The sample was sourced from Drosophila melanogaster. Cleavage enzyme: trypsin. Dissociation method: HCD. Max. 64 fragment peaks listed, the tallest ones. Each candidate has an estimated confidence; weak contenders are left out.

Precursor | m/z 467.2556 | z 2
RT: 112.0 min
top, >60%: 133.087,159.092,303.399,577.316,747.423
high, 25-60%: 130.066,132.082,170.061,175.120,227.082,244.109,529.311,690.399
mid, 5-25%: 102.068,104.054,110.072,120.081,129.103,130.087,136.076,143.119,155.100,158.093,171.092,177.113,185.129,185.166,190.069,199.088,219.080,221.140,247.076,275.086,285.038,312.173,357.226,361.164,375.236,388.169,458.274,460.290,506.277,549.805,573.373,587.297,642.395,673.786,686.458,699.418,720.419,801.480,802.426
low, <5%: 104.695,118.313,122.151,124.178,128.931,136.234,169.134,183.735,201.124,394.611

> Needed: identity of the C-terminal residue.
Residue: arginine (R).

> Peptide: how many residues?
It contains 8 residues.

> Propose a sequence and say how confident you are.
WGIAMSLR [almost certain]

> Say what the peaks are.
747.423 y_7; 159.092 W immonium; 577.316 y_5; 244.109 b_2; 690.399 y_6; 175.120 y_1; 506.277 y_4; 375.236 y_3; 104.054 M immonium; 158.093 y_1-NH3; 357.226 y_3-H2O

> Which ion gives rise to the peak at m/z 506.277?
m/z 506.277 is y_4: the last 4 residues (MSLR), charge 1+.

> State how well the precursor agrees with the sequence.
Error in ppm: +6.9 (calculated m/z 467.2524).

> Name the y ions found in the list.
y1, y3, y4, y5, y6 and y7.